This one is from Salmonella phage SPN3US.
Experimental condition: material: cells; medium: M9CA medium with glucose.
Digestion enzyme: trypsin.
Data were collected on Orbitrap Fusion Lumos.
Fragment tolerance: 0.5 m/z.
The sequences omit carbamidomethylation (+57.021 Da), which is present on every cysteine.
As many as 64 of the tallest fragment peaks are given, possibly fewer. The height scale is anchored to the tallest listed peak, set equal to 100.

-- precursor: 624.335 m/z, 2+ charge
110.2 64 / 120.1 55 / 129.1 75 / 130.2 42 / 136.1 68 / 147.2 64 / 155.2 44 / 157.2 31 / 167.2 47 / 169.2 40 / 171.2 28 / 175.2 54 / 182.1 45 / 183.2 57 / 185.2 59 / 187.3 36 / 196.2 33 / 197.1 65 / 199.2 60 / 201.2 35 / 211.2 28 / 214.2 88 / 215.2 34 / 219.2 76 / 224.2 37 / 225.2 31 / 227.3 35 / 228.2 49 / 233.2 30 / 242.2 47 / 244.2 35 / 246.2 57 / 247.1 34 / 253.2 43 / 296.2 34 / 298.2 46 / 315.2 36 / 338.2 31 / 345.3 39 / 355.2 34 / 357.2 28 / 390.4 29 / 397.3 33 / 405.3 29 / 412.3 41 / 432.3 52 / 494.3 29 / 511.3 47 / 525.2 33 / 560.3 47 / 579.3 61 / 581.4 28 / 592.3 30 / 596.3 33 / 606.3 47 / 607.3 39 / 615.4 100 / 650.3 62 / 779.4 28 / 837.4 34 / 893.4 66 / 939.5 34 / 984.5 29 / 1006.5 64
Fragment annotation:
immonium F	120.1
y1-18	129.1
y1	147.2
a2	214.2
b2-18	224.2
y2-18	228.2
b2	242.2
y2	246.2
b3-17	338.2
b3	355.2
y3-18	357.2
y7(2+)	390.4
y4	432.3
y10(2+)	560.3
y5	579.3
b5-17	581.4
p-18(2+)	615.4
y6	650.3
y7	779.4
y8	893.4
b9-18	984.5
y9	1006.5
Candidate peptides: {"QLLNEAFGEVK": "very high"}
Molecular formula: C56H90N14O18; Share of listed intensity explained: 39%; Bonds covered: 9 of 10; Neutral mass: 1246.655 Da; Stretches of unproven order: G8-E9